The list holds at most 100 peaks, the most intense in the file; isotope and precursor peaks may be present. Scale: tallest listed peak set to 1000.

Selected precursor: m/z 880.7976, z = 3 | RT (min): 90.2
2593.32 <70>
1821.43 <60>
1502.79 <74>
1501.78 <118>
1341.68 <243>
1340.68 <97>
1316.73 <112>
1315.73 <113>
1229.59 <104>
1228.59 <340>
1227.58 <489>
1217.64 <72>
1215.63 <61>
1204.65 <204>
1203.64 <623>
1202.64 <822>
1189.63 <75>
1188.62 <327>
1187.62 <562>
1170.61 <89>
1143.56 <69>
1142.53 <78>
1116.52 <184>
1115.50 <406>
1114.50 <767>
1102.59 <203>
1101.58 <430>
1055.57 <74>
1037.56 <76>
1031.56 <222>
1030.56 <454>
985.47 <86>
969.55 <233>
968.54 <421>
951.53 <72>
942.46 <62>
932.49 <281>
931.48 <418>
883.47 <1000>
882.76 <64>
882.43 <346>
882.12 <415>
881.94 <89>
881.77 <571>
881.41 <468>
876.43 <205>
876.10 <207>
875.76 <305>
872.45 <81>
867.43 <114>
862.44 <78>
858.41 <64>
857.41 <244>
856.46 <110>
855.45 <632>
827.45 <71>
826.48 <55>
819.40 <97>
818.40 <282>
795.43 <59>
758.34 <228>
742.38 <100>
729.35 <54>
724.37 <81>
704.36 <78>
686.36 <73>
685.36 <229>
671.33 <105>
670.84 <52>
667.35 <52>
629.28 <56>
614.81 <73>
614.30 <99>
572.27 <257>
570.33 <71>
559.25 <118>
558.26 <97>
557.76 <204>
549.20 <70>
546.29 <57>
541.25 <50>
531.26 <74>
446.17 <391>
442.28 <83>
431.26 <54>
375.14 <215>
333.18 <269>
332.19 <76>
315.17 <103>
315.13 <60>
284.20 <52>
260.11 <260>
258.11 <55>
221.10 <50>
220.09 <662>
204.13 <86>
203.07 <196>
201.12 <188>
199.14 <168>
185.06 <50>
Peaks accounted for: 220.09 [y2+ +SN], 333.18 [y3+ +L], 1187.62 [y12+], 199.14 [b2+ +VV], 629.28 [b5+ +WDE], 758.34 [b6+ +E], 857.41 [b7+ +V], 985.47 [b8+ +Q], 1114.50 [b9+ +E], 1227.58 [b10+ +L], 1340.68 [b11+ +I], 203.07 [y2-NH3+], 315.17 [y3-H2O+], 1170.61 [y12-NH3+], 284.20 [int LGI], 572.27 [int PSTTGQ], 221.10 [y2+ iso1], 858.41 [b7+ iso1], 1115.50 [b9+ iso1], 1116.52 [b9+ iso2], 1188.62 [y12+ iso1], 1189.63 [y12+ iso2], 1228.59 [b10+ iso1], 1229.59 [b10+ iso2]
Likeliest peptide: VVWDEEVQELILPSTTGQLGILSN
Confidence: strong, 90%
Mods: none | Theoretical neutral mass: 2639.3694 Da | From protein: ATP synthase epsilon chain (atpC, P26533) | Residues: 13-36 | Specificity: one end was not made by the enzyme

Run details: Sample origin: Synechocystis sp. PCC 6803 substr. GT-S. Conditions of this sample: treatment: BS3 chemical cross-linking. The digesting enzyme was trypsin. What were the spectra measured on? Q Exactive HF.